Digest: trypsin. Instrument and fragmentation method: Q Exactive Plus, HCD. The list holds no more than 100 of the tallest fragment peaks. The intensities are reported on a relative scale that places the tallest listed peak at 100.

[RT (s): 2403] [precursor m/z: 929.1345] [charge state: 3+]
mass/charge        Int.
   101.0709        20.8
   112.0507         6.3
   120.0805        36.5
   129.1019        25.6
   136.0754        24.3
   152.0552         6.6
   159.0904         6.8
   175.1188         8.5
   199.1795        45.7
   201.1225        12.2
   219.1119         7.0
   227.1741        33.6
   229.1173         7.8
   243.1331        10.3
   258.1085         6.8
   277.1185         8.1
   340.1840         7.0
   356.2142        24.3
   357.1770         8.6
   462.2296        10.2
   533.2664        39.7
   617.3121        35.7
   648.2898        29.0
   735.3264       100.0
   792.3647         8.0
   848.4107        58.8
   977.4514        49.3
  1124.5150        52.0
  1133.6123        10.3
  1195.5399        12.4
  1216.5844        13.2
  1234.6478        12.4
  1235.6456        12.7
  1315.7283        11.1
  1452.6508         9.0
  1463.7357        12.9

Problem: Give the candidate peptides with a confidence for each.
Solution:
- ILEIEGVEHLTVEQAFELSDASAER 99%

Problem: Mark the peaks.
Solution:
y7	735.3264
y8	848.4107
y10	1124.5150
y9	977.4514
a2	199.1795
y5	533.2664
immonium F	120.0805
b2	227.1741
y6	648.2898
b3	356.2142
immonium Q	101.0709
b11 isotope	1235.6456
b11	1234.6478
y11	1195.5399
int. TV	201.1225
b12-H2O	1315.7283
int. LE	243.1331
b10	1133.6123
y4	462.2296
y13	1452.6508
int. VEQ	357.1770
y1	175.1188
int. FE	277.1185
int. VE	229.1173
int. AF	219.1119
int. EQ	258.1085

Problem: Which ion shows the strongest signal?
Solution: m/z 735.3264, ion y7, the last 7 residues (SDASAER), charge 1+.

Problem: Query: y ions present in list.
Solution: y1, y4, y5, y6, y7, y8, y9, y10, y11 and y13.